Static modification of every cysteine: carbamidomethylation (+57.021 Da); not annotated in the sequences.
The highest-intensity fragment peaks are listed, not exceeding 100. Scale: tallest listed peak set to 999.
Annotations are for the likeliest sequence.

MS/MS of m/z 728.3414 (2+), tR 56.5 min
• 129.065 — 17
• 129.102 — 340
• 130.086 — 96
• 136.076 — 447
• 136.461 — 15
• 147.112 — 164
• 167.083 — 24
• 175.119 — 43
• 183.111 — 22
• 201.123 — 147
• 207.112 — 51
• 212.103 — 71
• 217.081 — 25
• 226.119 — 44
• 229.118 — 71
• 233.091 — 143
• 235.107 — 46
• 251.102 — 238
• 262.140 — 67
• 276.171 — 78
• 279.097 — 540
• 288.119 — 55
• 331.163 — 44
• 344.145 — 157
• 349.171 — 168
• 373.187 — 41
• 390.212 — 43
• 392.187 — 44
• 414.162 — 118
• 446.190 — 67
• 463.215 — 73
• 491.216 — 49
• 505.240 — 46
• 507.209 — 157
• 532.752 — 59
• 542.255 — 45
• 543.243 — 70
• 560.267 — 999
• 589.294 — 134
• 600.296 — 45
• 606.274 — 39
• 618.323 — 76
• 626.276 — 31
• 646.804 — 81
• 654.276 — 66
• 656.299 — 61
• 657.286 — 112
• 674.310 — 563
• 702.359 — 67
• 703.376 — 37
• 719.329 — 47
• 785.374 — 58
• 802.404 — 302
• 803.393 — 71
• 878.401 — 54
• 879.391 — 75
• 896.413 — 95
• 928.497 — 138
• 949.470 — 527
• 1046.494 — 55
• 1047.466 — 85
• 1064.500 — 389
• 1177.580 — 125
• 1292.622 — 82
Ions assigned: y1 +K at 147.112 | y2 +D at 262.140 | y3 +S at 349.171 | y4 +N at 463.215 | y5 +P at 560.267 | y6 +N at 674.310 | y7 +K at 802.404 | y8 +F at 949.470 | y9 +D at 1064.500 | y9++ at 532.752 | y10 +L at 1177.580 | y10++ at 589.294 | y11 +D at 1292.622 | y11++ at 646.804 | b2 +YD at 279.097 | b3 +L at 392.187 | b4 +D at 507.209 | b5 +F at 654.276 | b7 +KN at 896.413 | y1-H2O at 129.102 | y1-NH3 at 130.086 | y3-H2O at 331.163 | y4-NH3 at 446.190 | y5-H2O at 542.255 | y5-NH3 at 543.243 | y6-H2O at 656.299 | y6-NH3 at 657.286 | y7-NH3 at 785.374 | y9-H2O at 1046.494 | y9-NH3 at 1047.466 | b7-H2O at 878.401 | b7-NH3 at 879.391 | a2 at 251.102 | p-H2O++ at 719.329 | int DL-CO at 201.123 | int NP at 212.103 | int DL at 229.118 | int FK at 276.171 | int DLD at 344.145 | int FKN at 390.212 | int PNSD at 414.162 | int DLDF at 491.216 | int DFKN at 505.240 | imm Y at 136.076
Putative IDs:
#1 YDLDFKNPNSDK - 0.99
Mods: none
Formula: C64H94N16O23
Monoisotopic mass: 1454.6678 Da
Precursor mass error: +0.3 ppm
Matched intensity: 88%
Observed mass: 1454.668 Da
Residues whose order the peaks leave open: none

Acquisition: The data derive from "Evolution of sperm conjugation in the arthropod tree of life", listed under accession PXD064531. Proteolysis: trypsin. The instrument in this experiment was Orbitrap Fusion Lumos.